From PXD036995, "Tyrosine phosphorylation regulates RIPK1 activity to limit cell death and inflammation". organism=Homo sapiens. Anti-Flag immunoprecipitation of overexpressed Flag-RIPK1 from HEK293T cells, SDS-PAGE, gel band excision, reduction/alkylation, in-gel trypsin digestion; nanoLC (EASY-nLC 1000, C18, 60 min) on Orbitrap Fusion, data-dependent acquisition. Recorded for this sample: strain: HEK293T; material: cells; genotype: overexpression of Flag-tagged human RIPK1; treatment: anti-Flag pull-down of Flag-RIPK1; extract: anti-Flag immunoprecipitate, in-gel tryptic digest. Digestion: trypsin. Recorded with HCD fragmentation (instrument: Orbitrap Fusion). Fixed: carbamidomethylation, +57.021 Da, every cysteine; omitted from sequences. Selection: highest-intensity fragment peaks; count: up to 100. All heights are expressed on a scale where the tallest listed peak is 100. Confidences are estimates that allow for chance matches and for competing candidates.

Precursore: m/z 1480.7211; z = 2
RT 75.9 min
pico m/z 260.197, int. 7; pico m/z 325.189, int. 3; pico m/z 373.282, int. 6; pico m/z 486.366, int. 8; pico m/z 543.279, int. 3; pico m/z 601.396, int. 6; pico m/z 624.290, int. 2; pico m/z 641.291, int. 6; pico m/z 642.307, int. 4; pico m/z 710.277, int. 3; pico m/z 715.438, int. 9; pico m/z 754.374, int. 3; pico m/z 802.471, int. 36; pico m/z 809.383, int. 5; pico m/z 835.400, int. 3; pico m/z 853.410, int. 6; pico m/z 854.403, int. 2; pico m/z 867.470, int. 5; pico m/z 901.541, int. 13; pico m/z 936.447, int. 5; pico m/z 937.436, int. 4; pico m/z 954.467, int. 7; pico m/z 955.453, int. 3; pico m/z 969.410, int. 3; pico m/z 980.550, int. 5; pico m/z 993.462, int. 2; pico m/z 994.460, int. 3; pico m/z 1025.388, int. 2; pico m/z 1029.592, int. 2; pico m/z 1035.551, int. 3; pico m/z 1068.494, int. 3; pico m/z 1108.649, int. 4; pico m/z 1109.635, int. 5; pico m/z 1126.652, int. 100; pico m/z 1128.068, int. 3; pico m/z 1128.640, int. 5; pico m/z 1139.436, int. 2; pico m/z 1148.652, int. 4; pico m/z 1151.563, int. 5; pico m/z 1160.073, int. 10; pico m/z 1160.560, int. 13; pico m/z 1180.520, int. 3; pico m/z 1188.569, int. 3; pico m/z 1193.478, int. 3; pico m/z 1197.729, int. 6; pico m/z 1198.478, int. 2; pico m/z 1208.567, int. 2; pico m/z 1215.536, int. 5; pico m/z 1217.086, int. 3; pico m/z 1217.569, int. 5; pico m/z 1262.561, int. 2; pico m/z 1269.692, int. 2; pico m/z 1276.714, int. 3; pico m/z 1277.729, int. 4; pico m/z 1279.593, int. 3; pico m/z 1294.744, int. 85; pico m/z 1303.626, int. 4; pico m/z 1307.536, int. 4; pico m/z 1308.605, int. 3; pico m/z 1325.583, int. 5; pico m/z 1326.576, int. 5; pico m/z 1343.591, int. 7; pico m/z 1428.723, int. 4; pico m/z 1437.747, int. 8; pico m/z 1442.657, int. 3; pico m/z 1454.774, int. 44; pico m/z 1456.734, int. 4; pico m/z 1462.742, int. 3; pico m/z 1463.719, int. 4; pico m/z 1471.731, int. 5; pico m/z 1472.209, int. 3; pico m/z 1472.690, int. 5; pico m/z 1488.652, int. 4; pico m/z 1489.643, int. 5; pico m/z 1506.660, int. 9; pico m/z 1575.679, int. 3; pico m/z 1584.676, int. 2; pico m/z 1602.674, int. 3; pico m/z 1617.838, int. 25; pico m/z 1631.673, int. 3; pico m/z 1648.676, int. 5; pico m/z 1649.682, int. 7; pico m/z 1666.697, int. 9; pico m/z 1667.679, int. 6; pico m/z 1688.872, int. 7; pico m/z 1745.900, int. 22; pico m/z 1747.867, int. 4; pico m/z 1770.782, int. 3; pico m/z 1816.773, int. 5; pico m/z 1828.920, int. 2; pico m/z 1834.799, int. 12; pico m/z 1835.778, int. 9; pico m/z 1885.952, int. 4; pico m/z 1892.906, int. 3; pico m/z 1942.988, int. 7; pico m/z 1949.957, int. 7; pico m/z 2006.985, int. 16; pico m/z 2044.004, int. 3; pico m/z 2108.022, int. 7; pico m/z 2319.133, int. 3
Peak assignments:
y2 260.197
y3 373.282
y4 486.366
y5 601.396
y6 715.438
y7 802.471
y8 901.541
y9 1029.592
y10 1126.652
y12 1294.744
y13 1454.774
y14 1617.838
y15 1688.872
y16 1745.900
y18 1949.957
y19 2006.985
y20 2108.022
y22 2319.133
y22(2+) 1160.073
y23(2+) 1188.569
y24(2+) 1217.086
b7 642.307
b9 853.410
b10 954.467
b12 1068.494
b13 1215.536
b15 1343.591
b16 1506.660
b17 1666.697
b19 1834.799
y10-18 1108.649
y10-17 1109.635
y12-17 1277.729
y13-17 1437.747
y18-64 1885.952
y19-64 1942.988
y22-64(2+) 1128.068
y22-17(2+) 1151.563
y24-17(2+) 1208.567
b9-18 835.400
b10-18 936.447
b10-17 937.436
b11-18 993.462
b11-17 994.460
b15-64 1279.593
b15-18 1325.583
b15-17 1326.576
b16-64 1442.657
b16-18 1488.652
b16-17 1489.643
b17-18 1648.676
b17-17 1649.682
b19-64 1770.782
b19-18 1816.773
parent-18(2+) 1471.731
parent-17(2+) 1472.209
internal-PQV 325.189
internal-PQVSND 641.291
Interpretation: LLEGDGGPNTGGM[Oxidation]GAYCPAPQVSNDLLLK (very strong)
Modified residues: oxidation on M13; Molecular formula: C126H202N34O44S2; Calculated monoisotopic mass: 2959.4056 Da; Explained intensity: 79%; Bonds covered: 21 of 28